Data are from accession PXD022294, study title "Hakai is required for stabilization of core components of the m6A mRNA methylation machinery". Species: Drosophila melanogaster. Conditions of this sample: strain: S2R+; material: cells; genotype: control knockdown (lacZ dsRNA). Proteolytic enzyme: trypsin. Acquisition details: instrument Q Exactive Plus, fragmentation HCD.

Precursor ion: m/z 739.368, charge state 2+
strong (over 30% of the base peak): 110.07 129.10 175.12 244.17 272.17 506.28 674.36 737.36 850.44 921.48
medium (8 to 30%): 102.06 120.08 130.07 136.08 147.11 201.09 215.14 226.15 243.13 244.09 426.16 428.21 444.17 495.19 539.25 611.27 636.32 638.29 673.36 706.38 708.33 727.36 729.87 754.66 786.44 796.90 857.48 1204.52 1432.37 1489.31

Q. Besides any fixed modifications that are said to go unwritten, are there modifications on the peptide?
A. Yes: oxidation on M11.

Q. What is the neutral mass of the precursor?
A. 1476.721 Da. Working: subtract the proton mass 1.00728 from the m/z, then multiply by 2.

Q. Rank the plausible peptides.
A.
#1 EAENIAIVSQM[+15.9949]TR (99%)

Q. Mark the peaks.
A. 102.06 = a1; 175.12 = y1; 201.09 = b2; 426.16 = b4-H2O; 428.21 = int AENI; 444.17 = b4; 539.25 = b5-H2O; 611.27 = b6-NH3; 638.29 = y5; 673.36 = y6-CH4SO; 737.36 = y6; 786.44 = y7-CH4SO; 850.44 = y7; 857.48 = y8-CH4SO; 921.48 = y8

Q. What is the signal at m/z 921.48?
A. m/z 921.48 is assigned as y8, that is, the last 8 residues (AIVSQMTR), charge 1+.

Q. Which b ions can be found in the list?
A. b2 and b4.

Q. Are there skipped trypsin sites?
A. None were missed.

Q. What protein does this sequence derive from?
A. Histone-lysine N-methyltransferase SETD1 (Set1, Q5LJZ2), residues 1265 to 1277.